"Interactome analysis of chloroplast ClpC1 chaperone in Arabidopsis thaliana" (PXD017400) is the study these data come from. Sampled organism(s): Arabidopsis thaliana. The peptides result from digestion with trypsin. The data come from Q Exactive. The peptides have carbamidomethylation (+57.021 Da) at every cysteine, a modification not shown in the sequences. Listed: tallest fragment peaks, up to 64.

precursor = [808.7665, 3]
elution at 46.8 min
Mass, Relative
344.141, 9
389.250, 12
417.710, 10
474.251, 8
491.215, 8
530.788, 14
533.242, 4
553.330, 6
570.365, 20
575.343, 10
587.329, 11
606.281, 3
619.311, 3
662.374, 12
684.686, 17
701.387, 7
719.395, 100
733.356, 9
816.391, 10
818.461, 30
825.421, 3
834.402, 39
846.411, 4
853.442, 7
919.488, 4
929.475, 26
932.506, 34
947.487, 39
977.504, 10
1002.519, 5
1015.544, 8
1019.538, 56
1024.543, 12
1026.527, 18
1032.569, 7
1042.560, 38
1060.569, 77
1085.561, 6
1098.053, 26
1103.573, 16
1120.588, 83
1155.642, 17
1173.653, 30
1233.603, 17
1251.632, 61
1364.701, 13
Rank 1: [+27.9949]-TVDFKNTLLIMTSNVGSSVIEK, tentative, 60%; alternatively T[+27.9949]VDFKNTLLIMTSNVGSSVIEK, doubtful, 25%; alternatively other, doubtful, 15%
Too few site-determining ions to place the modification firmly.
Observed mass: 2423.278 Da
Fragment assignments (first sequence):
ion	m/z
b3	344.14
b7²⁺	417.71
b8²⁺	474.25
b4	491.22
b9²⁺	530.79
y5	575.34
b10²⁺	587.33
b5	619.31
y6	662.37
y7-H2O	701.39
y7	719.40
b6	733.36
b7-H2O	816.39
y8	818.46
b7	834.40
b15²⁺	853.44
a8	919.49
b8-H2O	929.48
y9	932.51
b8	947.49
y10-NH3	1002.52
y10	1019.54
y19-NH3²⁺	1032.57
b9-H2O	1042.56
b9	1060.57
y11-NH3	1103.57
y11	1120.59
b10-H2O	1155.64
b10	1173.65
y12-H2O	1233.60
y12	1251.63
y13	1364.70